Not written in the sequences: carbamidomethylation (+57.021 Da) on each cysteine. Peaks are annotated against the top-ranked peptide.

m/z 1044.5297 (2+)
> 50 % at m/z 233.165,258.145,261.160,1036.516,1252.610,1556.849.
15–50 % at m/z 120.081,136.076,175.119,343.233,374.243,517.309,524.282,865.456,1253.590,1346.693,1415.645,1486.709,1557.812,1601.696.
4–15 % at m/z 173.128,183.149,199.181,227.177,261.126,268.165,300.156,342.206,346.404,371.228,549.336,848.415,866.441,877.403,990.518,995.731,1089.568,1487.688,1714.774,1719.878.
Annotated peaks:
ion	m/z
y1	175.119
y4	524.282
y7	865.456
y9	1036.516
y11	1252.610
y12	1415.645
y13	1486.709
y14	1601.696
b2	261.160
b3	374.243
a2	233.165
int LL-CO	199.181
int LL	227.177
int LDA	300.156
imm(F)	120.081
imm(Y)	136.076
Ranking:
1) FLLLDAYSEGNPMITTFR: 99%
Mods: none | Calculated monoisotopic mass: 2087.0398 Da | Precursor mass error: +2.4 ppm | Explained intensity: 57% | Backbone bonds with an ion: 10 of 17 | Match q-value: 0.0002 | Residues the ladder does not order: F1-L2, S8-E9, G10-N11, P12-I14, T15-F17

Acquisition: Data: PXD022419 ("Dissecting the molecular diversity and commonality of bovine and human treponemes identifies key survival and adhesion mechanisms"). Sample conditions: organism: Treponema pedis; material: cell pellet. The proteins had been digested by trypsin. Data were collected on Q Exactive.